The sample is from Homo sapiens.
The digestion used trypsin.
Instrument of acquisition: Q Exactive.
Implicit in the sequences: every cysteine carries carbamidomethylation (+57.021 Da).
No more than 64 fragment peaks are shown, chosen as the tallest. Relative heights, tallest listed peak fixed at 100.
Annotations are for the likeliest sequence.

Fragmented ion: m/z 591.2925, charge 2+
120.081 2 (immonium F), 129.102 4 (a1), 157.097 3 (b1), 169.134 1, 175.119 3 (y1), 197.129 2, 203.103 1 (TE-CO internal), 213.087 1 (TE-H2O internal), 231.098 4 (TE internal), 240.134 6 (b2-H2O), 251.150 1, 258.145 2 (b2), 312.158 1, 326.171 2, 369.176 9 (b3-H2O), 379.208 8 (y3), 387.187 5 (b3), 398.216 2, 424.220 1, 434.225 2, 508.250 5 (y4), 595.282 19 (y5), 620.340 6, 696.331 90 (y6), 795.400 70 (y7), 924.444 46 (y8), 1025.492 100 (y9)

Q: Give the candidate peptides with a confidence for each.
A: [Carbamyl]-ITEVTSEGFR
Match confidence: 85%

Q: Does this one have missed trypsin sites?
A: Zero missed sites.

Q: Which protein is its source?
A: Collagen alpha-1(XII) chain (COL12A1, Q99715), residues 1663 to 1672.

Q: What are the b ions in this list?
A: b1, b2 and b3.

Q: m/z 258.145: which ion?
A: m/z 258.145 represents b2, namely the first 2 residues (IT), charge 1+.